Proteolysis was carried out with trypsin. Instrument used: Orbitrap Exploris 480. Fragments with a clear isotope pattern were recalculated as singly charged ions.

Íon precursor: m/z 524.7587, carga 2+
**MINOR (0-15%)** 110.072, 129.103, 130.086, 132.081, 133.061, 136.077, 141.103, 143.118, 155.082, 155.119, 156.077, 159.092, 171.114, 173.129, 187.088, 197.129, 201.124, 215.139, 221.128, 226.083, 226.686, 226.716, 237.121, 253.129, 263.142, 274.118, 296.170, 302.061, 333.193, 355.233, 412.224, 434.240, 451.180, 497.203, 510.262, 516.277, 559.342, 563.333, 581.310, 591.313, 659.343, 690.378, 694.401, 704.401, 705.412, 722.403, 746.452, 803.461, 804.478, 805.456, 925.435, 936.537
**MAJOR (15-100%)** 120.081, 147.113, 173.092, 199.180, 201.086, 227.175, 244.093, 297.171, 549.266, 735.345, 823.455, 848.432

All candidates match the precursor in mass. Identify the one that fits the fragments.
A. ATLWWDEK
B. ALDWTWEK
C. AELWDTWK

Candidate C: AELWDTWK. In terms of matched b and y ions, the counts are 2 for A, 1 for B and 7 for C.

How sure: 0.99
Fragment assignments: 848.432 y6 | 735.345 y5 | 201.086 b2 | 173.092 a2 | 549.266 y4 | 147.113 y1 | 129.103 y1-18 | 159.092 immonium W | 130.086 y1-17 | 434.240 y3 | 333.193 y2